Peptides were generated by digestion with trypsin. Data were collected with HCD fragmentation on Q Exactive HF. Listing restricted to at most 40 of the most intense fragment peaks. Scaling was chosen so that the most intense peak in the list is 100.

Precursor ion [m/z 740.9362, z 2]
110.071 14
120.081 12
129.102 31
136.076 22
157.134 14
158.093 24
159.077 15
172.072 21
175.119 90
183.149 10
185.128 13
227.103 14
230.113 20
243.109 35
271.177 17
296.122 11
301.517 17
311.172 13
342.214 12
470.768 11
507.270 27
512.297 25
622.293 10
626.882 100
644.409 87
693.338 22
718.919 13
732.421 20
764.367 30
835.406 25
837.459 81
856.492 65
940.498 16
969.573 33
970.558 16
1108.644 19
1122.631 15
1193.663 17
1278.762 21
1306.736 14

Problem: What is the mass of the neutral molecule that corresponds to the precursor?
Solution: Result 1479.858 Da; calc: (m/z − 1.00728) × 2.

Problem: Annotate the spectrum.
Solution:
157.134  internal-AL-CO
158.093  y1-NH3
172.072  b2
175.119  y1
185.128  internal-AL
243.109  b3
271.177  y2-NH3
342.214  y3-NH3
512.297  b5
644.409  y6
732.421  precursor-NH3++
837.459  b8
856.492  y8
969.573  y9
1108.644  y10-NH3
1122.631  b11
1193.663  b12
1278.762  a13
1306.736  b13

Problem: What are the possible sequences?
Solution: GNALRLPDTLAALR, 99%

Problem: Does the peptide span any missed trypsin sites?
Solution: No cut occurred after R5, so the count is 1.

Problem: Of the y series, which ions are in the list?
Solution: y1, y6, y8 and y9.